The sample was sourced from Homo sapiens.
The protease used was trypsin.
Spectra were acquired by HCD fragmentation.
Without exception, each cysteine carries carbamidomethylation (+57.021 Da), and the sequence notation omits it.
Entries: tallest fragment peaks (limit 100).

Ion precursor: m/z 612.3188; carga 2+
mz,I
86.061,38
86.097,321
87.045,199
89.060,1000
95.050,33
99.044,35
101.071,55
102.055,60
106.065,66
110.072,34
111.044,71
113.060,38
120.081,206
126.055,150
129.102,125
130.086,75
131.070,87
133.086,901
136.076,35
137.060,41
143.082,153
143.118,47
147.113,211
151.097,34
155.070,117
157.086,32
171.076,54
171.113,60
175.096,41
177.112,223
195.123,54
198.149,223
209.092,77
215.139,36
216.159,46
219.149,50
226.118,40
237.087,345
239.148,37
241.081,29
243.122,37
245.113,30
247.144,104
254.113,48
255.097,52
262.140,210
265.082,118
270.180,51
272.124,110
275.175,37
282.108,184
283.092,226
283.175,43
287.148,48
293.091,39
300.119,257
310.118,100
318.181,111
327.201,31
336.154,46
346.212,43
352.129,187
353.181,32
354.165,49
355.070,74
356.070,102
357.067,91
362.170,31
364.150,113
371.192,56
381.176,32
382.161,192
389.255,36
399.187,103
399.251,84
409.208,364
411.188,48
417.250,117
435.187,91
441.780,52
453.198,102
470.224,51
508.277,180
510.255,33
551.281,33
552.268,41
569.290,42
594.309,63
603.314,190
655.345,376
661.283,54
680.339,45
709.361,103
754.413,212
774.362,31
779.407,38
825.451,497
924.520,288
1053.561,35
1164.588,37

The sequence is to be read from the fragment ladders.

The precursor appears at m/z 612.3188 with charge 2+; its neutral mass is 1222.623 Da.

With water plus a proton (19.018) as the starting point, the y ladder from the C-terminus reads:
y1 147.113: +128.095 = K
y2 262.140: +115.027 = D
y3 409.208: +147.068 = F
y4 508.277: +99.069 = V
y5 655.345: +147.068 = F
y6 754.413: +99.068 = V
y7 825.451: +71.038 = A
y8 924.520: +99.069 = V
y9 1053.561: +129.041 = E
Last y ion to MH+: 170.07 = Q with the terminal +42.01

b-ion series, N-terminus onward, starting at 1.007 (a proton):
b1 171.076: +170.069 = Q with the terminal +42.01
b2 300.119: +129.043 = E
b3 399.187: +99.068 = V
b4 470.224: +71.037 = A
b5 569.290: +99.066 = V

Peptide match [Acetyl]-QEVAVFVFDK; calc. mass 1222.623 Da.

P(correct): 0.99
Assignments: 101.07: imm(Q), 102.06: imm(E), 120.08: imm(F), 129.10: y1-H2O+, 130.09: y1-NH3+, 143.08: a1+, 147.11: y1+, 171.08: b1+, 245.11: y2-NH3+, 262.14: y2+, 270.18: internal VAV, 272.12: a2+, 282.11: b2-H2O+, 283.09: b2-NH3+, 300.12: b2+, 318.18: internal AVF, 346.21: internal VFV, 362.17: internal VFD, 371.19: a3+, 381.18: b3-H2O+, 382.16: b3-NH3+, 399.19: b3+, 409.21: y3+, 417.25: internal VAVF, 453.20: b4-NH3+, 470.22: b4+, 508.28: y4+, 551.28: b5-H2O+, 552.27: b5-NH3+, 569.29: b5+, 603.31: p-H2O++, 655.35: y5+, 754.41: y6+, 825.45: y7+, 924.52: y8+, 1053.56: y9+